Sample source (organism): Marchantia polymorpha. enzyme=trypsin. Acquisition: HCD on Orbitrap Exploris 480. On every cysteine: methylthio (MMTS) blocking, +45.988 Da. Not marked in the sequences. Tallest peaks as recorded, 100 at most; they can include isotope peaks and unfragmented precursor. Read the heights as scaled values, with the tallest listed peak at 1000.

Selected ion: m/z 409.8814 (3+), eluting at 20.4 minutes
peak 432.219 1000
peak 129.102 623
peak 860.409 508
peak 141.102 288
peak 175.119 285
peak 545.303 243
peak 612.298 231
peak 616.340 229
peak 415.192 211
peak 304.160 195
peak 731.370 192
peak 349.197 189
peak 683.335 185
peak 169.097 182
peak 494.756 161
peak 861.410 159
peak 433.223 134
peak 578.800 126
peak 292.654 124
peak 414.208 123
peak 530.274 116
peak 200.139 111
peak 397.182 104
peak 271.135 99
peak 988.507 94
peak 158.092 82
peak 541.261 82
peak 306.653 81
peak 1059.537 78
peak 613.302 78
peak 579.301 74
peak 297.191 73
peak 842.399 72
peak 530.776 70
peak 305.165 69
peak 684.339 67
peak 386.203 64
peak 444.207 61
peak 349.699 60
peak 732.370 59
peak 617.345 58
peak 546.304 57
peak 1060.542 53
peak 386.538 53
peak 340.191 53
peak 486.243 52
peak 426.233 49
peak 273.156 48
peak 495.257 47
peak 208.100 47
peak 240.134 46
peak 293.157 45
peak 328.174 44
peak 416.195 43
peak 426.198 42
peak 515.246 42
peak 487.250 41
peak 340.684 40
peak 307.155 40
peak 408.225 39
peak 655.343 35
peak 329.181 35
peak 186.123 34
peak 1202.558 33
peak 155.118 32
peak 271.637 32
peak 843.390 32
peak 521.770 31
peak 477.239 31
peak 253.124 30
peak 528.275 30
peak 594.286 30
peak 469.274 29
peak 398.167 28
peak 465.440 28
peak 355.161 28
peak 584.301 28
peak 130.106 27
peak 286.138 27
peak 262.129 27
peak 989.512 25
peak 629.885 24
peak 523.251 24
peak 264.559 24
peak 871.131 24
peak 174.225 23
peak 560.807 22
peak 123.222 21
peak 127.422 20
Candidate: APAKEDAIQER [0.99]
Mods: none; Molecular formula: C51H86N16O19; Monoisotopic mass: 1226.6255 Da; Precursor error: -2.6 ppm; Matched intensity: 75%; Bonds covered: 10 of 10; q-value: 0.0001; Precursor neutral mass: 1226.622 Da; Residues whose order the peaks leave open: none
Fragment ions: 175.12 (y1) | 304.16 (y2) | 432.22 (y3) | 545.30 (y4) | 273.16 (y4 2+) | 616.34 (y5) | 731.37 (y6) | 860.41 (y7) | 988.51 (y8) | 494.76 (y8 2+) | 1059.54 (y9) | 530.27 (y9 2+) | 578.80 (y10 2+) | 386.20 (y10 3+) | 169.10 (b2) | 240.13 (b3) | 612.30 (b6) | 306.65 (b6 2+) | 683.34 (b7) | 158.09 (y1-NH3) | 414.21 (y3-H2O) | 415.19 (y3-NH3) | 208.10 (y3-NH3 2+) | 528.28 (y4-NH3) | 842.40 (y7-H2O) | 843.39 (y7-NH3) | 486.24 (y8-NH3 2+) | 594.29 (b6-H2O) | 141.10 (a2) | 584.30 (a6) | 655.34 (a7) | 200.14 (internal-AK) | 297.19 (internal-PAK) | 329.18 (internal-AKE) | 426.23 (internal-PAKE) | 444.21 (internal-AKED) | 541.26 (internal-PAKED) | 305.17 (y2 isotope) | 307.16 (b6 2+ isotope) | 386.54 (y10 3+ isotope) | 416.20 (y3-NH3 isotope) | 433.22 (y3 isotope) | 495.26 (y8 2+ isotope) | 530.78 (y9 2+ isotope) | 546.30 (y4 isotope) | 579.30 (y10 2+ isotope) | 613.30 (b6 isotope) | 617.35 (y5 isotope) | 684.34 (b7 isotope) | 732.37 (y6 isotope) | 861.41 (y7 isotope) | 989.51 (y8 isotope) | 1060.54 (y9 isotope)